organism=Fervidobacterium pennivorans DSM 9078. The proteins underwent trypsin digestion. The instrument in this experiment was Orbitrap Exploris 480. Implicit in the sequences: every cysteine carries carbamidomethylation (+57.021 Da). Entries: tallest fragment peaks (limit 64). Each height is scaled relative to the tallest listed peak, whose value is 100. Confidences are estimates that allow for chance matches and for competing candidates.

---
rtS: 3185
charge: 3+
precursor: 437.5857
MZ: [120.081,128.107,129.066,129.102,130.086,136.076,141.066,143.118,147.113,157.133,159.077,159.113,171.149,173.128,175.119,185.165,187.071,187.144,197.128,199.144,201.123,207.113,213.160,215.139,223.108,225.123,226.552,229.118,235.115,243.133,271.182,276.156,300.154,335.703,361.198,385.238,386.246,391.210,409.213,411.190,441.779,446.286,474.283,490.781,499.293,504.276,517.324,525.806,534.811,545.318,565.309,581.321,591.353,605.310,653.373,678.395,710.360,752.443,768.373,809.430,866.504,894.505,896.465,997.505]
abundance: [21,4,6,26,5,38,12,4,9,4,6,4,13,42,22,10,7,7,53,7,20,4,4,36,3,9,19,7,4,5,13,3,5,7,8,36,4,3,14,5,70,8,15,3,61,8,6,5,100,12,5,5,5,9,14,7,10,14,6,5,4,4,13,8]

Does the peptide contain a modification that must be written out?
No, none to report.

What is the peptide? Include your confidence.
ELADIVERPIR
Reliability: 99%

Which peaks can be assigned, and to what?
159.077: internal-AD-CO, 175.119: y1, 185.165: internal-IV-CO, 187.071: internal-AD, 201.123: internal-DI-CO, 213.160: internal-IV, 215.139: a2, 225.123: b2-H2O, 229.118: internal-DI, 243.133: b2, 271.182: y4^2, 300.154: internal-LAD, 335.703: y5^2, 385.238: y6^2, 411.190: b4-H2O, 441.779: y7^2, 490.781: y8-NH3^2, 499.293: y8^2, 525.806: y9-H2O^2, 534.811: y9^2, 591.353: y10^2, 653.373: y5-NH3, 752.443: y6-NH3
Apparently also in the isolation window: RFGLAYTDLEK (3+), giving 147.113: y1, 276.156: y2, 361.198: b3, 474.283: b4, 545.318: b5, 605.310: y5, 768.373: y6, 809.430: b7